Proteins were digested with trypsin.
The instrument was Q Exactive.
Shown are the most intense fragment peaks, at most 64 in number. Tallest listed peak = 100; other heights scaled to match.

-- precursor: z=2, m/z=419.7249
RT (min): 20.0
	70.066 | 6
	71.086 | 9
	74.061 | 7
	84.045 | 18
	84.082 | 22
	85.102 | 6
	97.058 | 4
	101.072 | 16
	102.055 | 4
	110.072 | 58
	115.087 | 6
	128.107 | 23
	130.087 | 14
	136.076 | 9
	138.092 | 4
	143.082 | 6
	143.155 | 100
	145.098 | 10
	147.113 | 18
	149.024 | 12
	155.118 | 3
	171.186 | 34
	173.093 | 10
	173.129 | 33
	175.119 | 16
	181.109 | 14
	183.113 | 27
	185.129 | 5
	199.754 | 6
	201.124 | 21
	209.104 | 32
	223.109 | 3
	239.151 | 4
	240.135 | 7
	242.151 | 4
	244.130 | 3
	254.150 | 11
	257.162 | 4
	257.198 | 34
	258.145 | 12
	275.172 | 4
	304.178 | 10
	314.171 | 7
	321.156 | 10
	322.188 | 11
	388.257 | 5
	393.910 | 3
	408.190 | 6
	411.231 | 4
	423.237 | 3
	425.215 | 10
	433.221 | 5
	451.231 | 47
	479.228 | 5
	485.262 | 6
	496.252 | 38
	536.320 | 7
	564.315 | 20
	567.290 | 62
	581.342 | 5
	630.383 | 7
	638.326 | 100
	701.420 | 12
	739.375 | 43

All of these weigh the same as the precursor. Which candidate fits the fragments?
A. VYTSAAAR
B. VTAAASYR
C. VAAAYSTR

Answer: B (VTAAASYR). Matching the b and y ions to the spectrum gives 2 for A, 7 for B and 3 for C.

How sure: near certain
Peak annotations: 175.119 = y1, 425.215 = y3, 496.252 = y4, 567.290 = y5, 638.326 = y6, 739.375 = y7, 201.124 = b2, 321.156 = y2-NH3, 408.190 = y3-NH3, 479.228 = y4-NH3, 183.113 = b2-H2O, 254.150 = b3-H2O, 173.129 = a2, 244.130 = TAA internal, 74.061 = immonium T, 136.076 = immonium Y
Probable second peptide in the scan: HALELQK [z=2] - 147.113 = y1, 209.104 = b2, 275.172 = y2, 322.188 = b3, 388.257 = y3, 451.231 = b4, 564.315 = b5, 630.383 = y5, 701.420 = y6